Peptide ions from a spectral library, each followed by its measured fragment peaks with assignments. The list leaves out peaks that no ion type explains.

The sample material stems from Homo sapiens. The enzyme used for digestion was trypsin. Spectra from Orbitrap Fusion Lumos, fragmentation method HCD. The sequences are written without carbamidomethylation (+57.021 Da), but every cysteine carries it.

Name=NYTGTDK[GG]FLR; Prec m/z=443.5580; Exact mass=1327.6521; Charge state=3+
m/z|Relative intensity|assignment
136.075|100|imm. Y
435.273|90|y3
250.118|66|a2
175.119|59|y1
288.203|52|y2
792.436|34|y5
677.406|24|y4
438.240|24|y6-H2O++
950.500|24|y7
893.488|22|y6
120.080|20|imm. F
466.753|18|y7-H2O++
159.076|18|internal-TG
158.092|15|y1-NH3
278.114|14|b2
447.246|13|y6++
526.279|11|y8++
475.760|9|y7++
131.081|9|internal-TG-CO
1051.551|7|y8
$$$$
Chance of being right: 0.99